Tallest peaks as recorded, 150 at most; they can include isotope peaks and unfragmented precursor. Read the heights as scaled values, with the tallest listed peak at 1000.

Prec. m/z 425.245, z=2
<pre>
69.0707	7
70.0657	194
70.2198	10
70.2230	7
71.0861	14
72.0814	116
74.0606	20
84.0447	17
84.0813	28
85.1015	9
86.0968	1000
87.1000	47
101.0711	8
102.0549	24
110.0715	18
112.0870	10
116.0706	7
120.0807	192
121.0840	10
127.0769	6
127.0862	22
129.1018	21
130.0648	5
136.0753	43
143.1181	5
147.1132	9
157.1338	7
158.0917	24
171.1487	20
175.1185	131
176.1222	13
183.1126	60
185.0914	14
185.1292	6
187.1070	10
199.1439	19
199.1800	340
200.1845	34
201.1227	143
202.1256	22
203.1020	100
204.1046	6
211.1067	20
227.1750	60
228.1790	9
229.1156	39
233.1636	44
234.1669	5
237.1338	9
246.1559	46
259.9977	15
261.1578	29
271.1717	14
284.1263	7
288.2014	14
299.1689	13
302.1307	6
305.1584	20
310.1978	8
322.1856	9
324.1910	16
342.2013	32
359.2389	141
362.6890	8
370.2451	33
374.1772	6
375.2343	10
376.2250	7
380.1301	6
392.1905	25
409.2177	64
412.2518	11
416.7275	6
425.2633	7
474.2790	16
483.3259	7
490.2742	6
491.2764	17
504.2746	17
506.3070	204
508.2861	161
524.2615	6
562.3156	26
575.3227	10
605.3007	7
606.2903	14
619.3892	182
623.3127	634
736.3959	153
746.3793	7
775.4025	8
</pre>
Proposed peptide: LLDVSFR
Confidence: 0.99
Modifications: none
Chemical formula: C39H64N10O11
Calculated monoisotopic mass: 848.4756 Da
Explained intensity: 67%
Order taken from the database: none
Assigned peaks:
- y(1), 175.12
- y(2), 322.19
- y(3), 409.22
- y(4), 508.29
- y(5), 623.31
- y(6), 736.40
- b(2), 227.18
- b(3), 342.20
- y(1)-NH3, 158.09
- y(2)-NH3, 305.16
- y(3)-NH3, 392.19
- y(4)-H2O, 490.27
- y(5)-H2O, 605.30
- y(5)-NH3, 606.29
- b(3)-H2O, 324.19
- a(2), 199.18
- precursor-NH3 2+, 416.73
- internal-VS, 187.11
- internal-LD-CO, 201.12
- internal-LD, 229.12
- imm(V), 72.08
- imm(L/I), 86.10
- imm(R-NH3), 112.09
- imm(F), 120.08
- imm(L/I) isotope, 87.10
- imm(F) isotope, 121.08
- y(1) isotope, 176.12
- a(2) isotope, 200.18
- internal-LD-CO isotope, 202.13
- b(2) isotope, 228.18

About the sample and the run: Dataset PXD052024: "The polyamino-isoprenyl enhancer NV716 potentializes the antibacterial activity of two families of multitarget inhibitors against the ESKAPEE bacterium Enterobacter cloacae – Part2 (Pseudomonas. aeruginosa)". The material is from Pseudomonas aeruginosa BWHPSA046. The sample: strain: PAO1; material: total cell lysate; extract: streptavidin enrichment of desthiobiotin-clicked proteins. Enzymatic digestion was performed using trypsin. Recorded on Q Exactive Plus. Peaks come from MaxQuant's processed lists, in which most multiply charged fragments are given as 1+.